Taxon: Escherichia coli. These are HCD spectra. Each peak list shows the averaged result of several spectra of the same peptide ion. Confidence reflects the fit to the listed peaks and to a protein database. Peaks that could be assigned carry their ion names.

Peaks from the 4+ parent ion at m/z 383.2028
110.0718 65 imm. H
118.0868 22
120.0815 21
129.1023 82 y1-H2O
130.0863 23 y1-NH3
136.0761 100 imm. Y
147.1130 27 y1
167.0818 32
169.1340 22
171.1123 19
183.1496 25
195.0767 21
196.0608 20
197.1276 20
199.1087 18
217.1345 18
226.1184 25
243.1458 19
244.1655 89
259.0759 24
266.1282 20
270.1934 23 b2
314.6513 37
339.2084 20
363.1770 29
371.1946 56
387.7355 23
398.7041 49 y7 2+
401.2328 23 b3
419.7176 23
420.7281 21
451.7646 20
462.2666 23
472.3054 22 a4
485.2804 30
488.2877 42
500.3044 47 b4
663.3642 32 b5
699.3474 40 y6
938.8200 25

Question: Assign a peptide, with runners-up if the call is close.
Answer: IRMVYAPTQEHGK - 0.99

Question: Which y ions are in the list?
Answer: y1, y6 and y7.

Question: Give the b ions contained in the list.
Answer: b2, b3, b4 and b5.